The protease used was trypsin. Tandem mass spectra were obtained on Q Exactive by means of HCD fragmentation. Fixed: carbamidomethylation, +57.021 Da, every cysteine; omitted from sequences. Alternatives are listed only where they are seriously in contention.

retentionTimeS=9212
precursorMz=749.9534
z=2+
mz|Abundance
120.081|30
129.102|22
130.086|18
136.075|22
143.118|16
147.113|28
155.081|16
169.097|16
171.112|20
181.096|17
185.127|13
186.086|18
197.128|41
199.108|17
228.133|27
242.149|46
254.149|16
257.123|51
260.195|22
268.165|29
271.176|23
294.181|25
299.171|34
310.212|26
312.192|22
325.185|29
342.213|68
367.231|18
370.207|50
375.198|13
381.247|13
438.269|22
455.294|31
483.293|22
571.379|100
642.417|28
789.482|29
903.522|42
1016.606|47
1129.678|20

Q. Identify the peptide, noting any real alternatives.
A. AGIGAILNFAPTILK
Match confidence: almost certain, 99%

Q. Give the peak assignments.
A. y(1) = 147.113, y(2) = 260.195, y(5) = 571.379, y(6) = 642.417, y(7) = 789.482, y(8) = 903.522, y(9) = 1016.606, y(10) = 1129.678, b(3) = 242.149, b(4) = 299.171, b(5) = 370.207, b(6) = 483.293, y(1)-H2O = 129.102, y(1)-NH3 = 130.086, a(4) = 271.176, a(5) = 342.213, a(6) = 455.294, int. GI-CO = 143.118, int. AP = 169.097, int. GI = 171.112, int. PT-H2O = 181.096, int. AI = 185.127, int. PT = 199.108, int. LN = 228.133, int. PTI-H2O = 294.181, int. PTI = 312.192, int. LNF = 375.198, immonium F = 120.081

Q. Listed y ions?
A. y1, y2, y5, y6, y7, y8, y9 and y10.